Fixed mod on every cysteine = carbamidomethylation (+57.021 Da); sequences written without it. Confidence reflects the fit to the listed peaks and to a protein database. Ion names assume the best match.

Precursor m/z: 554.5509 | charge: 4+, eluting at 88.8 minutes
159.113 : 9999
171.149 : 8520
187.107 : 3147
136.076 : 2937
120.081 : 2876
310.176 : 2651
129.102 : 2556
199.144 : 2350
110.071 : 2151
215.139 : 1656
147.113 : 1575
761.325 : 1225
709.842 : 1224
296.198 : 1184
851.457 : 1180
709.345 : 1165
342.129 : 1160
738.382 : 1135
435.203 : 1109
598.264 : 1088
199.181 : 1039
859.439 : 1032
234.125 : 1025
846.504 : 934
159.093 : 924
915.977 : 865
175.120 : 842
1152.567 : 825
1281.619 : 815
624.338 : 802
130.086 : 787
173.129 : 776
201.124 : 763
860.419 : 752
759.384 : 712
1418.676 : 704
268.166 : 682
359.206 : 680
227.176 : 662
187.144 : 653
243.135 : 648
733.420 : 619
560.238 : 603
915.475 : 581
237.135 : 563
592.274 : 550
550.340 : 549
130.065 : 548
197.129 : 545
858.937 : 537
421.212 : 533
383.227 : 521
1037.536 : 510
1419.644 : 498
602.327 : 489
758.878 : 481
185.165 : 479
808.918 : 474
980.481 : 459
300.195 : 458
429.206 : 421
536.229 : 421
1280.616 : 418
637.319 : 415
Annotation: y1 +K at 147.113; y2 +Y at 310.176; y5 +GKE at 624.338; y6 +N at 738.382; y7 +L at 851.457; y8 +W at 1037.536; y9 +D at 1152.567; y10 +Q[Deamidated] at 1281.619; y11 +H at 1418.676; y11^2 at 709.842; y12^2 +V at 759.384; y13^2 +V at 808.918; y14^2 +T at 859.439; y15^2 +L at 915.977; b2 +VV at 199.144; y1-H2O at 129.102; y1-NH3 at 130.086; y3-H2O at 421.212; b3-H2O at 268.166; a2 at 171.149; internal-VS-CO at 159.113; internal-TV-CO at 173.129; internal-VS at 187.107; internal-LT-CO at 187.144; internal-LT-H2O at 197.129; internal-TV at 201.124; internal-LT at 215.139; internal-VH at 237.135; internal-SVL at 300.195; Imm-H at 110.071; Imm-Y at 136.076; Imm-W at 159.093
Top hit: VVSVLTVVHQ[Deamidated]DWLNGKEYK
Match confidence: confident, 98%
Also possible: n/a
Mods: deamidation on Q10
Formula: C102H159N25O30
Bonds covered: 14 of 18
Source protein: Immunoglobulin heavy constant gamma 2 (IGHG2, P01859)
Location: 181-199
Order taken from the database: S3-V4, G15-E17

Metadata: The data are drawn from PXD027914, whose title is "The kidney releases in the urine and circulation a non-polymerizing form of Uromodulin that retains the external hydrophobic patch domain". The sample comes from Homo sapiens. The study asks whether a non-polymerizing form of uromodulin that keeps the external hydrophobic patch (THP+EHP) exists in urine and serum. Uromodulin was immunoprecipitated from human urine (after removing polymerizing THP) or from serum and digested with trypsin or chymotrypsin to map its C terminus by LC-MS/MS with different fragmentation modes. Protein digestion was performed with trypsin. Fragmented using HCD.